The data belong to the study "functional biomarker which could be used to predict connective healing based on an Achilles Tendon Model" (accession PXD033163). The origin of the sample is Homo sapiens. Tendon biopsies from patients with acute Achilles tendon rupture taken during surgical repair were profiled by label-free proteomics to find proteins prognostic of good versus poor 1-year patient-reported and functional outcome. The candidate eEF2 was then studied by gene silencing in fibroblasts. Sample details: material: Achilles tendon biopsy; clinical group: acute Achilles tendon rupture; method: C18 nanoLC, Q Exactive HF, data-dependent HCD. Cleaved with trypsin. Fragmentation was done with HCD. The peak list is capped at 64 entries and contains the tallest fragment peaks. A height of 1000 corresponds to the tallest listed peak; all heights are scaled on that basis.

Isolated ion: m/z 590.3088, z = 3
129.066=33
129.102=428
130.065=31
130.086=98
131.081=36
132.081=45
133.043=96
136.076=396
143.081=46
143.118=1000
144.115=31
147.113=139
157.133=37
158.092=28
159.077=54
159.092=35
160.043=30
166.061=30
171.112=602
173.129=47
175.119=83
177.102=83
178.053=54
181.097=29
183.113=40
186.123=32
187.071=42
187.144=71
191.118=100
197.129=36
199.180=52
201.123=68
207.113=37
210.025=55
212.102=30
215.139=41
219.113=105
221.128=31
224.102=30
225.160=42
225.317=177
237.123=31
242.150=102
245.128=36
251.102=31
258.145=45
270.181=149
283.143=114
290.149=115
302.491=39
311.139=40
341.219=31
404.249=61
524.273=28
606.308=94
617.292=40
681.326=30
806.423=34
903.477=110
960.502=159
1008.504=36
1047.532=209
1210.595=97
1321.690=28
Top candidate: GIVAAFYSGPSLSDKEK (99%)
Mods: none
Chemical formula: C80H125N19O26
Monoisotopic mass: 1767.9043 Da
Mass error: +0.1 ppm
Explained intensity: 73%
Bonds covered: 11 of 16
Source protein: Phosphatidylinositol-glycan-specific phospholipase D (GPLD1, P80108)
Observed mass: 1767.905 Da
Residues the ladder does not order: G1-I2, A5-F6, S11-L12, S13-D14, K15-E16
Fragment matches: 129.102 -> y1-H2O; 130.086 -> y1-NH3; 136.076 -> Y immonium; 143.081 -> AA internal; 143.118 -> a2; 147.113 -> y1; 171.112 -> b2; 173.129 -> SL-CO internal; 183.113 -> SL-H2O internal; 191.118 -> AF-CO internal; 201.123 -> SL internal; 219.113 -> AF internal; 242.150 -> VAA internal; 251.102 -> YS internal; 258.145 -> y2-H2O; 270.181 -> b3; 283.143 -> FY-CO internal; 290.149 -> AAF internal; 311.139 -> FY internal; 341.219 -> b4; 404.249 -> y3; 524.273 -> y10++; 606.308 -> y5; 806.423 -> y7; 903.477 -> y8; 960.502 -> y9; 1047.532 -> y10; 1210.595 -> y11